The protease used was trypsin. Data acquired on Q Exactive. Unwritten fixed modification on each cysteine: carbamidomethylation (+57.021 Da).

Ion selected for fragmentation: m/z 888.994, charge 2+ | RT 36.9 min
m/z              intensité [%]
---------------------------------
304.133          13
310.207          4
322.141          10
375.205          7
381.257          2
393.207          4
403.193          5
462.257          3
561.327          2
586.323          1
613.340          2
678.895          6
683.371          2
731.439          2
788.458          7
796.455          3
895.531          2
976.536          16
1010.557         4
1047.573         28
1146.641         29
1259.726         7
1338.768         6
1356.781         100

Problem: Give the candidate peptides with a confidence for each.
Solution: YGTVPIVASTGGLVDTVK - firm

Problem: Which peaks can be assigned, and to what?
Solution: y14 (1356.78); y12 (1146.64); y11 (1047.57); y10 (976.54); b3-H2O (304.13); b3 (322.14); y8 (788.46); y13 (1259.73); y14-H2O (1338.77); y14++ (678.90); y4 (462.26); y7 (731.44); y5 (561.33); b6-H2O (613.34)

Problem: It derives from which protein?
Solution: Granule-bound starch synthase 1, chloroplastic/amyloplastic (GBSS1, Q9MAQ0), residues 498 to 515; the same sequence is also encoded elsewhere (other genes: 2).

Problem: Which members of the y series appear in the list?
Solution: y4, y5, y7, y8, y10, y11, y12, y13 and y14.